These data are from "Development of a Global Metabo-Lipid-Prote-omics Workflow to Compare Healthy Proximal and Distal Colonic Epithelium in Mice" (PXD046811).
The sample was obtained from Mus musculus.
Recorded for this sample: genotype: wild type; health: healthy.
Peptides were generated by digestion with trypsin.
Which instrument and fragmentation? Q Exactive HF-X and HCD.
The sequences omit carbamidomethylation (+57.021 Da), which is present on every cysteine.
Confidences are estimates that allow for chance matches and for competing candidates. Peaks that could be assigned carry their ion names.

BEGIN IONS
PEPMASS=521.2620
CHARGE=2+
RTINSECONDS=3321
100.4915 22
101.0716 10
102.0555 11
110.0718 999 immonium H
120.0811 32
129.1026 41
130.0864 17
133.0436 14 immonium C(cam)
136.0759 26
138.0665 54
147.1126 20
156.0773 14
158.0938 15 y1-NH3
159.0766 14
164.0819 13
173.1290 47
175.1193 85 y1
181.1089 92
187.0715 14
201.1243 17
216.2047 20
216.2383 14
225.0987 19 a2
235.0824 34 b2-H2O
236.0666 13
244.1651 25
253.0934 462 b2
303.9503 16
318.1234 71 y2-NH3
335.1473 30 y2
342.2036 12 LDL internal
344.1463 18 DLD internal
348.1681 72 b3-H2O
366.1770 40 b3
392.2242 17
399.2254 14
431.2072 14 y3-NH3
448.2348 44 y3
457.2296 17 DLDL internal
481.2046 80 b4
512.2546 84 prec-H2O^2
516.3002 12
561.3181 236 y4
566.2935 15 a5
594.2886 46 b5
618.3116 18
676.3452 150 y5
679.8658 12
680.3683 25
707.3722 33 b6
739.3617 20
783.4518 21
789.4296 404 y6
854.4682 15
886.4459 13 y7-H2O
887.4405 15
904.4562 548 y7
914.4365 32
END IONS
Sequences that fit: {"HDLDLICR": "confident"}
Mods: only the fixed ones | Molecular formula: C43H72N14O14S | Calculated monoisotopic mass: 1040.5073 Da | Error: +2.0 ppm | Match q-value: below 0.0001 | Precursor neutral mass: 1040.509 Da | Residues whose order the peaks leave open: none